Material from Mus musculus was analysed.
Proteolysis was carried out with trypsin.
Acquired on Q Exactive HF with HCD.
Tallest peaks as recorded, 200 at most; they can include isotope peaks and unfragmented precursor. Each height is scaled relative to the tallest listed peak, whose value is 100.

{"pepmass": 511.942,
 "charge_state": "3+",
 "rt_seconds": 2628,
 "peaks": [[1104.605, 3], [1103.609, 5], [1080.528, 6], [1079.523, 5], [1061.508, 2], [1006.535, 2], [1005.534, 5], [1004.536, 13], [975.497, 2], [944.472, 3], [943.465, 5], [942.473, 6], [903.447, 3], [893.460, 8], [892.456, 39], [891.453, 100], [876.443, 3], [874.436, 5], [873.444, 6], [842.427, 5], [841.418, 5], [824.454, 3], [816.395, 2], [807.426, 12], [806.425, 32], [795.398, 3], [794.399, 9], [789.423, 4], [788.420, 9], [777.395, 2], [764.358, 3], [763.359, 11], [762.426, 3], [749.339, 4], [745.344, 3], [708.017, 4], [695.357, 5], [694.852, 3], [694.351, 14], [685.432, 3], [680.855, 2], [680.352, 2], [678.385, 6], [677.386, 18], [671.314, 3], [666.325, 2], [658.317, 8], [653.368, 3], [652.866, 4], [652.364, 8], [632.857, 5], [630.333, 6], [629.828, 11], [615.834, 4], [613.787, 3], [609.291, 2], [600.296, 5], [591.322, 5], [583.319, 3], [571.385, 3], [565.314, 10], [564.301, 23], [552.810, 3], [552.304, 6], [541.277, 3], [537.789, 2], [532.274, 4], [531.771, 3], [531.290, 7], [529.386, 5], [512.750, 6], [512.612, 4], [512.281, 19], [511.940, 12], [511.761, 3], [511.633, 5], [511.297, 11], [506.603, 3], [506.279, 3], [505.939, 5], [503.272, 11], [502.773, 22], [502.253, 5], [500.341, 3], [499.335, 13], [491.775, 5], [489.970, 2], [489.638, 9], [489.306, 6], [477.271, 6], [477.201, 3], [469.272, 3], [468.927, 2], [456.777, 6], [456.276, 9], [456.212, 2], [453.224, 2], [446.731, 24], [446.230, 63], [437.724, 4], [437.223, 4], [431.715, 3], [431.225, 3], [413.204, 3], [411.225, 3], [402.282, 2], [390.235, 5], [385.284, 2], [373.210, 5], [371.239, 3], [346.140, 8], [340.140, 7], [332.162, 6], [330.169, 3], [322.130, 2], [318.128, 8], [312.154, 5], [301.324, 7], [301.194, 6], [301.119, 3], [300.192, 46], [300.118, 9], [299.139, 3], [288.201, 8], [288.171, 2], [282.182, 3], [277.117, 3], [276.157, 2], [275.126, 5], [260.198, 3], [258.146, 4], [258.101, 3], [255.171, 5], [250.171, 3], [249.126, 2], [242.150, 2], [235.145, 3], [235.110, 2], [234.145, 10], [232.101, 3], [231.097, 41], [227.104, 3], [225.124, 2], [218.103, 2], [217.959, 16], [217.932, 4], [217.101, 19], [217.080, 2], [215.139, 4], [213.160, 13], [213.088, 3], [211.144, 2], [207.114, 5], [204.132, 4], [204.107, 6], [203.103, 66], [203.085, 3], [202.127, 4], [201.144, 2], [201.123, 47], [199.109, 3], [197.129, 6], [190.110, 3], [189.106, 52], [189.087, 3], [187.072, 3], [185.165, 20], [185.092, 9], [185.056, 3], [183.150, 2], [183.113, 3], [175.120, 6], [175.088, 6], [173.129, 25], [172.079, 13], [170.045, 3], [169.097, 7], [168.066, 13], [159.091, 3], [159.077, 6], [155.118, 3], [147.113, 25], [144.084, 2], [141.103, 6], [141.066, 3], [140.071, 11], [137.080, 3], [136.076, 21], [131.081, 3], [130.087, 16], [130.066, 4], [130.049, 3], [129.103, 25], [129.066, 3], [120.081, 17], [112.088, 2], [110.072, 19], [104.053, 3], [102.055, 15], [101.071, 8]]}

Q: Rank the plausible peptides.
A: TESLVIPSTRSESK
Probability correct: 99%
Other possibilities: none

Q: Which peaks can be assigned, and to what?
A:
  102.055 immonium E
  112.088 immonium R-NH3
  129.103 y1-H2O
  130.087 y1-NH3
  147.113 y1
  203.103 a2
  204.107 a2 13C
  213.088 b2-H2O
  217.101 y4-NH3²⁺
  231.097 b2
  232.101 b2 13C
  234.145 y2
  282.182 internal SLV-H2O
  300.118 b3-H2O
  300.192 internal SLV
  301.119 b3-H2O 13C
  301.194 internal SLV 13C
  318.128 b3
  413.204 b4-H2O
  437.223 y8-H2O²⁺
  437.724 y8-H2O²⁺ 13C
  446.230 y8²⁺
  446.731 y8²⁺ 13C
  502.773 y9²⁺
  503.272 y9²⁺ 13C
  505.939 p-H2O³⁺
  511.940 p³⁺
  552.304 y10²⁺
  552.810 y10²⁺ 13C
  652.364 y12²⁺
  652.866 y12²⁺ 13C
  653.368 y12²⁺ 13C2
  658.317 internal PSTRSE
  694.351 b13²⁺
  694.852 b13²⁺ 13C
  794.399 y7
  795.398 y7 13C
  873.444 y8-H2O
  891.453 y8
  892.456 y8 13C
  893.460 y8 13C2
  1004.536 y9
  1005.534 y9 13C
  1006.535 y9 13C2
  1103.609 y10
  1104.605 y10 13C

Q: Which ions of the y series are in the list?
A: y1, y2, y7, y8, y9, y10 and y12.

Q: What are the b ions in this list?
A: b2, b3 and b13.

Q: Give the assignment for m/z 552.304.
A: What appears at m/z 552.304 is y10²⁺, namely the last 10 residues (VIPSTRSESK), charge 2+.

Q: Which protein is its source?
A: Phosphofurin acidic cluster sorting protein 2 (Pacs2, Q3V3Q7), residues 385 to 398.